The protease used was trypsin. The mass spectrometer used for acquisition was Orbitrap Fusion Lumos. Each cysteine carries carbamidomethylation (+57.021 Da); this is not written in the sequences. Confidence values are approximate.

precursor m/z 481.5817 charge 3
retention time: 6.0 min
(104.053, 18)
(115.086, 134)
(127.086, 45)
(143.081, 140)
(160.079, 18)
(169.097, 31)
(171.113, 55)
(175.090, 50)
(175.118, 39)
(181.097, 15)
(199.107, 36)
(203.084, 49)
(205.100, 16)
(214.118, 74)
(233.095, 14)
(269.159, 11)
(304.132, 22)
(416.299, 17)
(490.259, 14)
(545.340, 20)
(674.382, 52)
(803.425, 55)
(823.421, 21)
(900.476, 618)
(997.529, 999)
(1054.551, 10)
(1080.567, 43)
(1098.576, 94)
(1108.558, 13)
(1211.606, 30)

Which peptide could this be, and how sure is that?
AAAMTPPEEELKR (very strong, 99%)

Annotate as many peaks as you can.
[(104.053, "immonium M"), (115.086, "a2"), (143.081, "b2"), (171.113, "TP-CO internal"), (175.090, "AM-CO internal"), (175.118, "y1"), (181.097, "TP-H2O internal"), (199.107, "TP internal"), (203.084, "AM internal"), (205.100, "MT-CO internal"), (214.118, "b3"), (233.095, "MT internal"), (304.132, "AMT internal"), (416.299, "y3"), (490.259, "y8-H2O(2+)"), (545.340, "y4"), (674.382, "y5"), (803.425, "y6"), (900.476, "y7"), (997.529, "y8"), (1080.567, "y9-H2O"), (1098.576, "y9"), (1211.606, "y10-H2O")]

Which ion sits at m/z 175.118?
m/z 175.118 represents y1, namely the last residue (R), charge 1+.